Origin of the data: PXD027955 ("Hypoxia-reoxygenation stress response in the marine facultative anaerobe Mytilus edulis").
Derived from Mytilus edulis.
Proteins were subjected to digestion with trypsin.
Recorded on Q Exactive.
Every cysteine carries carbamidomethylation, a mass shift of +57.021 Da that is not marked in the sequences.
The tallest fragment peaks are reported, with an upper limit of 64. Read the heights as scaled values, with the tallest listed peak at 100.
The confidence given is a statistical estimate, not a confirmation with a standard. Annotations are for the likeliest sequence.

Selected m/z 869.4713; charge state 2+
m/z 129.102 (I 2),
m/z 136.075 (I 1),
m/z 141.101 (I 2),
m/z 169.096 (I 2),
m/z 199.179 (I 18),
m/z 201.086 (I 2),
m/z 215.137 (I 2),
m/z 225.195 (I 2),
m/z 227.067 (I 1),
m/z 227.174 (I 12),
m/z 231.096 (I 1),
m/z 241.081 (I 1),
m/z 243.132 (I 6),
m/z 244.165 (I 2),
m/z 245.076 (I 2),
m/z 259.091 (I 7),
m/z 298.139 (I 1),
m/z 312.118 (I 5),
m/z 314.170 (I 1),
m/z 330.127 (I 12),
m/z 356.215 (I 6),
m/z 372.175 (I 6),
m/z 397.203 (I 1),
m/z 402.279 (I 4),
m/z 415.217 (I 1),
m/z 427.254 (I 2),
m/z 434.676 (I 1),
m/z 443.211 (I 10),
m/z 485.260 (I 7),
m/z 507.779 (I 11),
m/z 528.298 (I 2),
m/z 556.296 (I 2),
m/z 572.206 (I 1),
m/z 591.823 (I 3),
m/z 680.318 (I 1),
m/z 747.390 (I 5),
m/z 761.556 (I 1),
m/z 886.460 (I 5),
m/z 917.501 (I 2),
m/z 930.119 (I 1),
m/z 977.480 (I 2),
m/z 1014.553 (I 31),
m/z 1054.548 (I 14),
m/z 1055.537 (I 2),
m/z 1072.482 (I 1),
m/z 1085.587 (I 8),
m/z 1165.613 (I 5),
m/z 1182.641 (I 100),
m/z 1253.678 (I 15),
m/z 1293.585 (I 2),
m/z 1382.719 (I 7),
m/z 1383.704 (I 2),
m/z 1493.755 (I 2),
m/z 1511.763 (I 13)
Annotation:
* 129.102 = y1-H2O
* 141.101 = internal-AP-CO
* 169.096 = internal-AP
* 199.179 = a2
* 201.086 = internal-EA
* 215.137 = internal-IE-CO
* 227.174 = b2
* 231.096 = internal-EE-CO
* 241.081 = internal-EE-H2O
* 243.132 = internal-IE
* 259.091 = internal-EE
* 298.139 = internal-EAP
* 312.118 = internal-EEA-H2O
* 330.127 = internal-EEA
* 356.215 = b3
* 372.175 = internal-IEE
* 402.279 = y3
* 443.211 = internal-IEEA
* 485.260 = b4
* 507.779 = y9 2+
* 528.298 = a5
* 556.296 = b5
* 591.823 = y11 2+
* 747.390 = y6
* 917.501 = y8
* 1014.553 = y9
* 1085.587 = y10
* 1165.613 = y11-NH3
* 1182.641 = y11
* 1253.678 = y12
* 1382.719 = y13
* 1493.755 = y14-H2O
* 1511.763 = y14
Match: IIEEAPAPGLSEEVRK
Estimated probability: 99%
Other possibilities: nothing close
Mods: none
Monoisotopic mass: 1736.9309 Da
Precursor error: -1.6 ppm
Bond coverage: 9 of 15
Residues whose order the peaks leave open: G9-L10, S11-E13, V14-K16